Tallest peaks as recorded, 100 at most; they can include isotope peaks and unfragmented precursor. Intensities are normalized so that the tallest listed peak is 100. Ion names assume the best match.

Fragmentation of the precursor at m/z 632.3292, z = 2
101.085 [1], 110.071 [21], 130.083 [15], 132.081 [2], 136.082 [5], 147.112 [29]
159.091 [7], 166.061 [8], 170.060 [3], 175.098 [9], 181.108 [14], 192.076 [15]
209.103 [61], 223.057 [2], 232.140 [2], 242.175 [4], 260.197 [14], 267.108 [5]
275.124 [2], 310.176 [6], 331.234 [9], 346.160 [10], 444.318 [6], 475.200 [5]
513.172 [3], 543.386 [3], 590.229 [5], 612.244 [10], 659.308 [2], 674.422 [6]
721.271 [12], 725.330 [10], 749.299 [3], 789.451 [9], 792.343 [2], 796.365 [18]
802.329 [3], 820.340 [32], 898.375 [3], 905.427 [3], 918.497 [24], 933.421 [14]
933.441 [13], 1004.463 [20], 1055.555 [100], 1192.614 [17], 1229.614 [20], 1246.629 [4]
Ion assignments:
- 147.112: y1+
- 260.197: y2+
- 331.234: y3+
- 444.318: y4+
- 543.386: y5+
- 674.422: y6+
- 789.451: y7+
- 918.497: y8+
- 1055.555: y9+
- 1192.614: y10+
- 209.103: b2+
- 346.160: b3+
- 475.200: b4+
- 590.229: b5+
- 721.271: b6+
- 820.340: b7+
- 933.421: b8+
- 1004.463: b9+
- 802.329: b7-H2O+
- 181.108: a2+
- 792.343: a7+
- 905.427: a8+
- 267.108: internal-HE
- 275.124: internal-HH
- 513.172: internal-HEDM
- 110.071: imm H
Rank 1: AHHEDMVLALK, probability 99%
Modifications: none
Formula: C55H90N16O16S
Calculated monoisotopic mass: 1262.6441 Da
Intensity explained: 72%
Bonds covered: 10 of 10
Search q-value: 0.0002
Protein match: Vitellogenin-like (AOXY_G13922, A0AAD8G1Q3)
Precursor neutral mass: 1262.644 Da
Residues whose order the peaks leave open: none

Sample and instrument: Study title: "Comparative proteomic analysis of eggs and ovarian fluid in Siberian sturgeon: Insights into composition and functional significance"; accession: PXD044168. The material is from Acipenser baerii. Peptides were produced with trypsin as the protease. Instrument: Orbitrap Exploris 480.